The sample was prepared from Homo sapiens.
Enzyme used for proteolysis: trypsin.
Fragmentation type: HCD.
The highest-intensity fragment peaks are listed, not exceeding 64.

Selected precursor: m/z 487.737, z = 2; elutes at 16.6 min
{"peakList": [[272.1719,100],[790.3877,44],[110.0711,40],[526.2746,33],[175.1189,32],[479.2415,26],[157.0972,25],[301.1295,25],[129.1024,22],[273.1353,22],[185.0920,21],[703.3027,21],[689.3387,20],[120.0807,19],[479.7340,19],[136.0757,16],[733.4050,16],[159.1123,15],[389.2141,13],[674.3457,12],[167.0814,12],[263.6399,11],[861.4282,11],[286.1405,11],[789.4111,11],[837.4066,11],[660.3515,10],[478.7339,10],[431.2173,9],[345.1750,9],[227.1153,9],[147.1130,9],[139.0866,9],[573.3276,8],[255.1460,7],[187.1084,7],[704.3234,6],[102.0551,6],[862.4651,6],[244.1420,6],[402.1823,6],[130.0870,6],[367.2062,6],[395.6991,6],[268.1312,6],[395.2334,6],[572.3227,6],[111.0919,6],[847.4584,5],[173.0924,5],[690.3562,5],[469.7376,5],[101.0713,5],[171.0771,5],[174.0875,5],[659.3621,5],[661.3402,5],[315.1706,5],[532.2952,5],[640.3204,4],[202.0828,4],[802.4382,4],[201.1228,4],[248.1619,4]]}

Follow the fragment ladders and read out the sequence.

The precursor has m/z 487.737 and charge 2+, which gives a neutral mass of 973.459 Da.

Reading from the C-terminal end, the y series starts at water plus a proton (19.018):
y1 175.1189: +156.1011 = R
y3 389.2141: +214.0952 = a mass that would fit D + V
y4 526.2746: +137.0605 = H
y5 689.3387: +163.0641 = Y
y6 790.3877: +101.0490 = T
y7 861.4282: +71.0405 = A
Remaining mass between the last y ion and MH+: 113.04 = A with the terminal +42.01

b series (read from the N-terminus; start 1.007, a proton):
b2 185.0920: +184.0847 = a mass that would fit P + S
b3 286.1405: +101.0485 = T

That gives [+42.0106]-AATYH{214.0952}R; these steps do not settle the rest.

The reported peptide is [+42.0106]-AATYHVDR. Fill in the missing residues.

214.0952 = VD (calculated 214.095)
The peptide's calculated mass is 973.462 Da.

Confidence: secure, 99%
Fragment annotation: 110.0711 (immonium H), 136.0757 (immonium Y), 157.0972 (a2), 167.0814 (b2-H2O), 175.1189 (y1), 185.0920 (b2), 263.6399 (y4²⁺), 268.1312 (b3-H2O), 286.1405 (b3), 345.1750 (y5²⁺), 389.2141 (y3), 395.6991 (y6²⁺), 431.2173 (y7²⁺), 478.7339 (p-H2O²⁺), 526.2746 (y4), 689.3387 (y5), 790.3877 (y6), 861.4282 (y7)